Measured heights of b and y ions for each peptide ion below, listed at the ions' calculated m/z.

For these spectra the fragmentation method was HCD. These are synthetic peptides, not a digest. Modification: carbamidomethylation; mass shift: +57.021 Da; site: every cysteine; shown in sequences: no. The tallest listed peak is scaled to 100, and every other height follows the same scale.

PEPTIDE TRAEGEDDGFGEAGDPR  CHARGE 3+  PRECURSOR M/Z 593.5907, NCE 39
m/z 165.100 intensiteit 2 <b3++>
m/z 175.119 intensiteit 33 <y1>
m/z 272.172 intensiteit 100 <y2>
m/z 444.220 intensiteit 4 <y4>
m/z 458.236 intensiteit 7 <b4>
m/z 515.257 intensiteit 10 <y5>
m/z 644.300 intensiteit 10 <y6>
m/z 701.321 intensiteit 14 <y7>
m/z 759.327 intensiteit 7 <b7>
m/z 874.354 intensiteit 14 <b8>
m/z 931.375 intensiteit 25 <b9>
m/z 1135.465 intensiteit 4 <y11>
m/z 1264.508 intensiteit 3 <y12>

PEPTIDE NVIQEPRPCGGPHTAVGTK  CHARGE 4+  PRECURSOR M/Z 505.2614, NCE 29
m/z 147.113 intensiteit 12 <y1>
m/z 214.119 intensiteit 17 <b2>
m/z 248.160 intensiteit 2 <y2>
m/z 305.182 intensiteit 2 <y3>
m/z 327.203 intensiteit 3 <b3>
m/z 478.914 intensiteit 19 <y14+++>
m/z 515.253 intensiteit 1 <b14+++>
m/z 521.928 intensiteit 7 <y15+++>
m/z 538.932 intensiteit 1 <b15+++>
m/z 564.614 intensiteit 31 <y16+++>
m/z 576.335 intensiteit 1 <y6>
m/z 590.962 intensiteit 6 <b17+++>
m/z 591.290 intensiteit 5 <y12++>
m/z 602.309 intensiteit 100 <y17+++>
m/z 717.867 intensiteit 32 <y14++>
m/z 782.388 intensiteit 25 <y15++>
m/z 846.418 intensiteit 19 <y16++>

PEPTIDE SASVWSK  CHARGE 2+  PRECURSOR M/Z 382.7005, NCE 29
m/z 147.113 intensiteit 24 <y1>
m/z 159.076 intensiteit 66 <b2>
m/z 234.145 intensiteit 60 <y2>
m/z 246.108 intensiteit 5 <b3>
m/z 260.150 intensiteit 1 <y4++>
m/z 420.224 intensiteit 89 <y3>
m/z 519.293 intensiteit 17 <y4>
m/z 606.325 intensiteit 100 <y5>
m/z 677.362 intensiteit 15 <y6>

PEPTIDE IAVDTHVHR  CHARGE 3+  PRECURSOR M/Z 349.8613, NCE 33
m/z 175.119 intensiteit 100 <y1>
m/z 185.128 intensiteit 11 <b2>
m/z 274.656 intensiteit 44 <y4++>
m/z 312.178 intensiteit 55 <y2>
m/z 325.180 intensiteit 31 <y5++>
m/z 382.694 intensiteit 19 <y6++>
m/z 411.246 intensiteit 79 <y3>
m/z 432.228 intensiteit 11 <y7++>
m/z 437.233 intensiteit 2 <b8++>
m/z 467.746 intensiteit 3 <y8++>
m/z 548.305 intensiteit 47 <y4>
m/z 649.353 intensiteit 47 <y5>
m/z 764.380 intensiteit 77 <y6>
m/z 863.448 intensiteit 3 <y7>

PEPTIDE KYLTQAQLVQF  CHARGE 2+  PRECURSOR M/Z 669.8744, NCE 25
m/z 166.086 intensiteit 11 <y1>
m/z 292.166 intensiteit 2 <b2>
m/z 294.145 intensiteit 51 <y2>
m/z 353.200 intensiteit 3 <b6++>
m/z 393.213 intensiteit 7 <y3>
m/z 405.250 intensiteit 9 <b3>
m/z 417.229 intensiteit 13 <b7++>
m/z 473.771 intensiteit 22 <b8++>
m/z 506.297 intensiteit 7 <y4>
m/z 523.306 intensiteit 10 <b9++>
m/z 587.335 intensiteit 4 <b10++>
m/z 634.356 intensiteit 9 <y5>
m/z 705.393 intensiteit 11 <y6>
m/z 833.452 intensiteit 34 <y7>
m/z 946.536 intensiteit 61 <b8>
m/z 1045.604 intensiteit 100 <b9>
m/z 1173.663 intensiteit 9 <b10>